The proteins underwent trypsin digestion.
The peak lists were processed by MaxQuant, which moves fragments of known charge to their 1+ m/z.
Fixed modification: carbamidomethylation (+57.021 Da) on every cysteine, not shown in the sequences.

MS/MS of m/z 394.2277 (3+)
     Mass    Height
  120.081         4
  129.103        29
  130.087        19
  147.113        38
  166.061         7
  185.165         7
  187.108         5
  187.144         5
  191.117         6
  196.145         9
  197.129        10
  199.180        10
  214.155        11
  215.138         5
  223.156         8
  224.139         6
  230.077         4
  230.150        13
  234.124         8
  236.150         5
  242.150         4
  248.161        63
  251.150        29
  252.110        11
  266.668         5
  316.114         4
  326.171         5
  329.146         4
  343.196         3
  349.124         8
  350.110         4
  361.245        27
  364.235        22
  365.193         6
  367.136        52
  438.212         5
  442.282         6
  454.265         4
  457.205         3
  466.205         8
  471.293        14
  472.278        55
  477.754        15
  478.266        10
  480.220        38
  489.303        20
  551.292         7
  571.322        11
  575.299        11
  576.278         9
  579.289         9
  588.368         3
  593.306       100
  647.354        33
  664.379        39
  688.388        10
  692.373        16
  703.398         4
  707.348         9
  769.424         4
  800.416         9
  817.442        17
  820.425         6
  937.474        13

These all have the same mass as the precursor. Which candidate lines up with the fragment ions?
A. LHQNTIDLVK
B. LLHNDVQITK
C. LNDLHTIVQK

LLHNDVQITK, choice B. Matched b and y ions per candidate: 2 for A, 12 for B and 3 for C.

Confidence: confident, 99%
Peaks accounted for: 147.113 = y1, 248.161 = y2, 361.245 = y3, 489.303 = y4, 588.368 = y5, 703.398 = y6, 817.442 = y7, 477.754 = y8^2+, 364.235 = b3, 593.306 = b5, 692.373 = b6, 820.425 = b7, 129.103 = y1-H2O, 130.087 = y1-NH3, 230.150 = y2-H2O, 471.293 = y4-H2O, 472.278 = y4-NH3, 236.150 = y4-H2O^2+, 343.196 = y6-H2O^2+, 800.416 = y7-NH3, 937.474 = y8-NH3, 575.299 = b5-H2O, 576.278 = b5-NH3, 199.180 = a2, 664.379 = a6, 187.144 = internal-IT-CO, 197.129 = internal-IT-H2O, 214.155 = internal-QI-CO, 215.138 = internal-IT, 223.156 = internal-LH-CO, 230.077 = internal-ND, 242.150 = internal-QI, 251.150 = internal-LH, 252.110 = internal-HN, 329.146 = internal-NDV, 365.193 = internal-LHN, 367.136 = internal-HND, 457.205 = internal-NDVQ, 466.205 = internal-HNDV, 480.220 = internal-LHND